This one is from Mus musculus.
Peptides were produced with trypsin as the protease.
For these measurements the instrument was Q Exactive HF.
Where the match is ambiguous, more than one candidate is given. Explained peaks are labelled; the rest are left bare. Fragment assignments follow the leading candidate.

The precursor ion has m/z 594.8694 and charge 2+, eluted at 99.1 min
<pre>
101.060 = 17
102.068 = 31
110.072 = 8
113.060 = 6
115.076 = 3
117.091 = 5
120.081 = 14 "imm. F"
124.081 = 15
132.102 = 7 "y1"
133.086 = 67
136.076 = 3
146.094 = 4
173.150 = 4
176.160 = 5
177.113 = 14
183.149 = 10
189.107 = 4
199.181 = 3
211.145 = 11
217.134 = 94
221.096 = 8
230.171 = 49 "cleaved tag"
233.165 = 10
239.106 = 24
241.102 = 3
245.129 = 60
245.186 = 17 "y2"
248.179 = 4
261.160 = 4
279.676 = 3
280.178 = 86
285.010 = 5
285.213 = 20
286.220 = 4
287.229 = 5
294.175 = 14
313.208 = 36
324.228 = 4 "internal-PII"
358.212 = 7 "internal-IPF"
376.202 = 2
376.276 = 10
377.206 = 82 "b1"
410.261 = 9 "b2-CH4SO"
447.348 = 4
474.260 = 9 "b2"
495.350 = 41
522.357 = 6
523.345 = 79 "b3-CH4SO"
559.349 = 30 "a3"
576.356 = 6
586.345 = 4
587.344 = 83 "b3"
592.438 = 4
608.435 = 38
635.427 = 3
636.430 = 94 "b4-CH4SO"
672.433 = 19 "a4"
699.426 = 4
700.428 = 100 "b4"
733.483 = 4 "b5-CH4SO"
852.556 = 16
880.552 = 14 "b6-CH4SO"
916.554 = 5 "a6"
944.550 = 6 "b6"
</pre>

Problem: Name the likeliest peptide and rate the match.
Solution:
* (+229.16)-M(+15.99)PIIPFLL, probability 0.99

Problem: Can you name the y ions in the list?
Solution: y1 and y2.

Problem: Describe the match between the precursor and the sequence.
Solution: From the calculated m/z, 594.8668, an error of +4.3 ppm follows.